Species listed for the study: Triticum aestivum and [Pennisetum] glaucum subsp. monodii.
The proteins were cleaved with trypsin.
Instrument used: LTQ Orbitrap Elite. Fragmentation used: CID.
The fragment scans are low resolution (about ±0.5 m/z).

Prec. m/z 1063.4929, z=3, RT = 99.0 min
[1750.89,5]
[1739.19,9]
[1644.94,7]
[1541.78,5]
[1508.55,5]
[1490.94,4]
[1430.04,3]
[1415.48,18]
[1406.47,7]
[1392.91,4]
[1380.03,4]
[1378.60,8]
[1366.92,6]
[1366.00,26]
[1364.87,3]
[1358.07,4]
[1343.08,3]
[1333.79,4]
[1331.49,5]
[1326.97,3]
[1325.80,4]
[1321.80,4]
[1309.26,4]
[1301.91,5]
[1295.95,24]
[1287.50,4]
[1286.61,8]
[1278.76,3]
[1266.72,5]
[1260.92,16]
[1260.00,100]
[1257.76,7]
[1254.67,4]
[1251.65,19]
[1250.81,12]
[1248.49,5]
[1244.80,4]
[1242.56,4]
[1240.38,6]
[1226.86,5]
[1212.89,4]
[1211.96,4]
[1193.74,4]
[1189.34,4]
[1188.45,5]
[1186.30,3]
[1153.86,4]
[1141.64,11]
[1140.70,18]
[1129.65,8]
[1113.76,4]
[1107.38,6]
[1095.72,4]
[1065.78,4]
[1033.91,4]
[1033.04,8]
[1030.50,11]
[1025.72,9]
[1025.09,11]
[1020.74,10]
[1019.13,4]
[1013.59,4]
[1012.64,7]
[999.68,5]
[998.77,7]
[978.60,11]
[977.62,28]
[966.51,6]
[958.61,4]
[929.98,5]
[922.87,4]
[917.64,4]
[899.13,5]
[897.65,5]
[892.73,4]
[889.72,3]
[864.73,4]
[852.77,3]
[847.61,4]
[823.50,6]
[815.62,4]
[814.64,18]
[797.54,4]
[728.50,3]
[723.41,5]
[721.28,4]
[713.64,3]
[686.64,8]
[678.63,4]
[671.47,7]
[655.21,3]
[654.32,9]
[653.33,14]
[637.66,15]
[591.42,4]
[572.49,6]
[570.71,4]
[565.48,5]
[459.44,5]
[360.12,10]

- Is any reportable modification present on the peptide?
  No, none to report.

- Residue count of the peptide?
  It has 30 residues.

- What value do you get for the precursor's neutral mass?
  Neutral mass = 3 × (m/z − 1.00728) = 3187.457 Da.

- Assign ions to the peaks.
  y3: 360.12
y4: 459.44
y5: 572.49
b8-H2O: 653.33
b8: 671.47
y6: 686.64
y7-NH3: 797.54
y7: 814.64
y7 iso1: 815.62
y17^2: 966.51
y8: 977.62
y8 iso1: 978.60
b11-H2O: 1012.64
b21^2: 1025.09
b11 or y18^2: 1030.50
b12: 1129.65
y9: 1140.70
y9 iso1: 1141.64
y10-H2O: 1193.74
y22-H2O^2: 1250.81
b13: 1257.76
y22^2: 1260.00
y11: 1325.80
y11 iso1: 1326.97
b26^2: 1366.00
b27^2: 1415.48
y14: 1644.94

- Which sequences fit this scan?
  SGGNGNLAPFDVQTADGFDNAYYQNLVGQR (prob. 0.99)

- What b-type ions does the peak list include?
  b8, b12, b13, b21, b26 and b27.